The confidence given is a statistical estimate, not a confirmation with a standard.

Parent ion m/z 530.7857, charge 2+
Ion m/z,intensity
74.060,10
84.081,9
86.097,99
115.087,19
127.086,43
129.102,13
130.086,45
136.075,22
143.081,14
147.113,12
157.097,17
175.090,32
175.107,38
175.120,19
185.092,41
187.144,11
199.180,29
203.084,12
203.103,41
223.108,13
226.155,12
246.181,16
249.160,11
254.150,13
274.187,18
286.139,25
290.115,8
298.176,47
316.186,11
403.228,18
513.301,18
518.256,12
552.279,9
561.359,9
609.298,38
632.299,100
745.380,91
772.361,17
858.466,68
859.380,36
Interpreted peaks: y1+ +R = 175.120, y2+ +V = 274.187, y3+ +E = 403.228, y4+ +D = 518.256, y5+ +N = 632.299, y6+ +I = 745.380, y7+ +L = 858.466, b2+ +TT = 203.103, b3+ +L = 316.186, b2-H2O+ = 185.092, b3-H2O+ = 298.176, a1+ = 74.060, a2+ = 175.107, imm L/I = 86.097
Matches:
  TTLINDEVR | confident, 99%
Mass error: +0.8 ppm | Explained intensity: 55% | Bond coverage: 7 of 8 | Measured neutral mass: 1059.557 Da | Residues the ladder does not order: none
Probably mixed in: AMSYGYVDR/2 at m/z 531.24, with b2+ = 203.084, b3+ = 290.115, y4+ = 552.279, y5+ = 609.298, y6+ = 772.361

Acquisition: Source organism: Maribacter sp. MAR_2009_72. Sample details: strain: MAR_2009_72 (DSM 29384); material: cells; medium: HaHa_100V with 0.3 g/L casamino acids; treatment: galactose; dose: 2 g/L; time: harvest at OD600 0.25. The proteins were cleaved with trypsin. The peptide ions were fragmented by HCD; the mass spectrometer was Q Exactive HF.